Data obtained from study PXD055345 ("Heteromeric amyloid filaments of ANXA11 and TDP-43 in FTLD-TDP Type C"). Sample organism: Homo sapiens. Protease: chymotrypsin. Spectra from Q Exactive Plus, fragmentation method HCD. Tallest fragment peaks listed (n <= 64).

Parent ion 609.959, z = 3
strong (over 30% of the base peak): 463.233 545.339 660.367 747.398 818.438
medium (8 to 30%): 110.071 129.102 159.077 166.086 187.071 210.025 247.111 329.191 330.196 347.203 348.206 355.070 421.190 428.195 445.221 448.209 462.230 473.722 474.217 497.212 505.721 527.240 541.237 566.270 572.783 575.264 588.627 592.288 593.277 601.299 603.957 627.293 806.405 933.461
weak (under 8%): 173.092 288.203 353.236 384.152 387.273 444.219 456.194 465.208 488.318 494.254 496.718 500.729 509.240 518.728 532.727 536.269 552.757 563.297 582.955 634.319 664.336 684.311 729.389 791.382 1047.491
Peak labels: [(288.203, "y2"), (387.273, "y3"), (488.318, "y4"), (545.339, "y5"), (660.367, "y6"), (747.398, "y7"), (818.438, "y8"), (933.461, "y9"), (572.783, "y11^2"), (601.299, "y12^2"), (791.382, "y15^2"), (247.111, "b2"), (627.293, "b5"), (684.311, "b6"), (448.209, "b8^2"), (505.721, "b9^2"), (541.237, "b10^2"), (729.389, "y7-18"), (592.288, "y12-18^2"), (494.254, "b4-18"), (563.297, "b5-64"), (496.718, "b9-18^2"), (497.212, "b9-17^2"), (532.727, "b10-17^2"), (588.627, "prec-64^3"), (603.957, "prec-18^3"), (159.077, "internal-AS"), (187.071, "internal-DA"), (384.152, "internal-N[Deamidated]GPN"), (110.071, "Imm-H")]
Proposed peptide: VM[Oxidation]KHN[Deamidated]GPNDASDGTVRL
Assignment confidence: probable
Share of listed intensity explained: 58%
Bond coverage: 11 of 16
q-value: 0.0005
Protein: Heterogeneous nuclear ribonucleoprotein H3 (HNRNPH3, P31942)
Position in protein: 4-20
Observed mass: 1826.855 Da